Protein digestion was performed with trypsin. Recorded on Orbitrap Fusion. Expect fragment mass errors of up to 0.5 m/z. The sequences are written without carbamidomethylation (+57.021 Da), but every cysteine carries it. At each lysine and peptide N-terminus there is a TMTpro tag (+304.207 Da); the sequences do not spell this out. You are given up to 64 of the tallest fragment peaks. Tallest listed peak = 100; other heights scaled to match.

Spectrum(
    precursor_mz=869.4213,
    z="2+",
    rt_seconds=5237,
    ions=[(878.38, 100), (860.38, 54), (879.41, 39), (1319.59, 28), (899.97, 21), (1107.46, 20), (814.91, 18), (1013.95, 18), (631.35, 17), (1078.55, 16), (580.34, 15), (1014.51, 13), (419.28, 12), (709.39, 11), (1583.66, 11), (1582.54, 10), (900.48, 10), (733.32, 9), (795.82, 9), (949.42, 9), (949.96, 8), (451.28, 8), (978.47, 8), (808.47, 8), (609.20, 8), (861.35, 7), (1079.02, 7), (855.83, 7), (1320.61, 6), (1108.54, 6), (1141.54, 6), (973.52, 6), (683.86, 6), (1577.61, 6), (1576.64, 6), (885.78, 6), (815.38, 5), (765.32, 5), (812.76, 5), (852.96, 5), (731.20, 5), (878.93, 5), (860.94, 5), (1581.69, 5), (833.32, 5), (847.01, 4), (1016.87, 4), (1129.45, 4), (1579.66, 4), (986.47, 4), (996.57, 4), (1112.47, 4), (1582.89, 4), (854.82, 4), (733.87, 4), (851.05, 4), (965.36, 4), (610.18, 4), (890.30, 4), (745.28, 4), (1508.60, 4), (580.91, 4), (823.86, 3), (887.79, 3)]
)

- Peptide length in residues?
  11 residues long.

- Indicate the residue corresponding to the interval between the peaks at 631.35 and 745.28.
  Subtraction gives 113.93, which matches the residue mass of asparagine (N) (114.04).

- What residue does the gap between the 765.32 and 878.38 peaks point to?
  Gap: 113.06 | Match: leucine or isoleucine (L/I) | Residue mass: 113.08

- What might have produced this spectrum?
  NPDNDIRPWCF - high

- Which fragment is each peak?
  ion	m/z
b1	419.28
y4	609.20
y4 isotope	610.18
b3	631.35
b4	745.28
y5	765.32
y6	878.38
b6	973.52
y8	1107.46
y8 isotope	1108.54
b7-NH3	1112.47
b7	1129.45
y10	1319.59
y10 isotope	1320.61

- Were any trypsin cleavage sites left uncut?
  Missed cleavages: none.

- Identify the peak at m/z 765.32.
  The peak at m/z 765.32 comes from y5, that is, the last 5 residues (RPWCF), charge 1+.

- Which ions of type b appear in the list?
  b1, b3, b4, b6 and b7.